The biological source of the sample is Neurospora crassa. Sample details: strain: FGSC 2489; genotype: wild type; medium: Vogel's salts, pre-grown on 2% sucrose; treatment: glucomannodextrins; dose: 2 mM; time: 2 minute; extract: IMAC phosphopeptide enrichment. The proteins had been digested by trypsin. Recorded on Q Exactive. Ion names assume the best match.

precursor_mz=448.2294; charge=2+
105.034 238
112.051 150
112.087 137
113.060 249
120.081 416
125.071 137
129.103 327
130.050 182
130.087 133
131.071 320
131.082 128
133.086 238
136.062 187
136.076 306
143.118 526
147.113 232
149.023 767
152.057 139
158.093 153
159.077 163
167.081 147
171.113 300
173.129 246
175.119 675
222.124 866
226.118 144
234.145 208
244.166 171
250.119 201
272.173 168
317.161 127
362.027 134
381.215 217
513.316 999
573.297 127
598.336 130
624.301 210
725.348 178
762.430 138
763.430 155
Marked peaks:
y1	147.113
y2	234.145
y3	381.215
y6	624.301
y7	725.348
b2	171.113
y1-H2O	129.103
y1-NH3	130.087
a2	143.118
a3	244.166
imm. F	120.081
Best candidate: VATGADFSK
Assignment confidence: 99%
Elemental formula: C39H62N10O14
Calculated monoisotopic mass: 894.4447 Da
Intensity explained: 27%
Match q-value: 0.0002
Protein's organism: Neurospora crassa